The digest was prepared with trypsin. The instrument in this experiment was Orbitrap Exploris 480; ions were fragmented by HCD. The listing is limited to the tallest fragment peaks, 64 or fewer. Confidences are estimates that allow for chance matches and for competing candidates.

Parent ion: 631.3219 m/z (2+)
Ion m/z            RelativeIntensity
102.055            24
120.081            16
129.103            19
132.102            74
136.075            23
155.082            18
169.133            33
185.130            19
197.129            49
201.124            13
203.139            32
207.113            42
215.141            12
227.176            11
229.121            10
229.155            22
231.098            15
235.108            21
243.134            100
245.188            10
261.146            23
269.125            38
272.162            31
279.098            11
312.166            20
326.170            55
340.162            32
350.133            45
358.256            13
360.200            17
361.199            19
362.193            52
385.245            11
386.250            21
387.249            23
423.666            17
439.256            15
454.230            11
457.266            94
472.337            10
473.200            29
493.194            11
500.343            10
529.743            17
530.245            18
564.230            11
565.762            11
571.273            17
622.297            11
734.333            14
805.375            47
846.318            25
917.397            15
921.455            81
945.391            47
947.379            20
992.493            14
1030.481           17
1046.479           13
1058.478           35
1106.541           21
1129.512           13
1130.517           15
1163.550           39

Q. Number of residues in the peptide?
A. It has 12 residues.

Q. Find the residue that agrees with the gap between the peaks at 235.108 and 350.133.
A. The gap amounts to 115.025; the matching residue is aspartate (D) at residue mass 115.027.

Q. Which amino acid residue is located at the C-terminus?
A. The residue is leucine or isoleucine (L/I).

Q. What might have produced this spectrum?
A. AYDVDLGAPVEL, secure

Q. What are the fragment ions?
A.
102.055 → imm E
132.102 → y1
136.075 → imm Y
207.113 → a2
235.108 → b2
243.134 → y2-H2O
261.146 → y2
326.170 → internal PVE
350.133 → b3
439.256 → y4-H2O
457.266 → y4
493.194 → internal YDVD
564.230 → b5
734.333 → b7
805.375 → b8

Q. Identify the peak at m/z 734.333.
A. The ion observed at m/z 734.333 is b7. It represents the first 7 residues (AYDVDLG), charge 1+.

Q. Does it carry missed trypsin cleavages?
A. No missed sites.

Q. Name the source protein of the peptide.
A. 4Fe-4S dicluster domain-containing protein (GFC01_12465, A0A6N7ISM0, Desulfofundulus thermobenzoicus), residues 491 to 502 (shared; other genes: 1).

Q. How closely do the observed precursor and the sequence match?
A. Theory gives m/z 631.3192; the error is then +4.3 ppm.